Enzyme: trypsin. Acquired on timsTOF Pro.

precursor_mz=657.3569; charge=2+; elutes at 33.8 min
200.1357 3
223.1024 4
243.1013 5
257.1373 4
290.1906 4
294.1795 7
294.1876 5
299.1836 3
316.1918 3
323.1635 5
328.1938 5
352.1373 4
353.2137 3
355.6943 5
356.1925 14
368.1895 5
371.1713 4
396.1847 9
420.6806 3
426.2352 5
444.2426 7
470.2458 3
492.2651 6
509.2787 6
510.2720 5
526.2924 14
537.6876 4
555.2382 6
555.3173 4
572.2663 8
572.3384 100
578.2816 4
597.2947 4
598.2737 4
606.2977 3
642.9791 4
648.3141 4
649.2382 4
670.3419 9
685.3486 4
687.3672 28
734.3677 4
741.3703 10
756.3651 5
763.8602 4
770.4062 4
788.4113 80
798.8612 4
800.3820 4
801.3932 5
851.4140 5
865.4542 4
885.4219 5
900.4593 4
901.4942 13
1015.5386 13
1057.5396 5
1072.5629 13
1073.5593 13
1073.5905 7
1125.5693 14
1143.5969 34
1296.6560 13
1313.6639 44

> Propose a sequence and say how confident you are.
AVAGNITDPSLQK
Confidence: 99%

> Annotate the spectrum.
int(AGNI) (356.1925), b5-NH3 (396.1847), int(PSLQ) (426.2352), b6 (526.2924), y5-NH3 (555.3173), y5 (572.3384), y6-NH3 (670.3419), y6 (687.3672), y7-H2O (770.4062), y7 (788.4113), y8 (901.4942), y9 (1015.5386), y10 (1072.5629), y10 isotope (1073.5593), y11 (1143.5969)

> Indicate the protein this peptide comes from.
Vinculin (A0A8C7UVC0, Oncorhynchus mykiss), residues 803 to 815 (other genes whose proteins hold it: 15).

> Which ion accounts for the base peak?
mz=572.3384; ion=y5; description=the last 5 residues (PSLQK), charge 1+